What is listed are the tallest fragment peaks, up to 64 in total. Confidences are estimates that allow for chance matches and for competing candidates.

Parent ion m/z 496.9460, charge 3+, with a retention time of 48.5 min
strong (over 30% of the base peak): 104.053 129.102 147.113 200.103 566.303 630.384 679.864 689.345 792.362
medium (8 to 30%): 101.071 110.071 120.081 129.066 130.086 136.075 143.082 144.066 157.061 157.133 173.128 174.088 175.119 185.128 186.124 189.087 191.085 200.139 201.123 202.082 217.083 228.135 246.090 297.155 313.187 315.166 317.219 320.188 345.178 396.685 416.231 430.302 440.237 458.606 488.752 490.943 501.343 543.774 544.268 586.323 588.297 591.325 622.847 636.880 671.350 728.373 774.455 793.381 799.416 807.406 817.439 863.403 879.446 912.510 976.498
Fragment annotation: 147.113 (y1), 317.219 (y3), 430.302 (y4), 501.343 (y5), 630.384 (y6), 636.880 (y12 2+), 458.606 (y13 3+), 217.083 (b2), 129.102 (y1-H2O), 130.086 (y1-NH3), 189.087 (a2), 490.943 (precursor-H2O 3+)
Sequence: DTGKKSEIEALGLK (prob. 0.90)
Modifications: none
Chemical formula: C64H113N17O23
Neutral mass: 1487.816 Da
Stretches of unproven order: G3-I8, G12-L13

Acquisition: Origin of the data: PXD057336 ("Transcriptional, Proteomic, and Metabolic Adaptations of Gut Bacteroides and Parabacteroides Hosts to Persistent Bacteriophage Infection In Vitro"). Digestion: trypsin. Peptides were fragmented with HCD and the spectra were recorded on Orbitrap Exploris 480.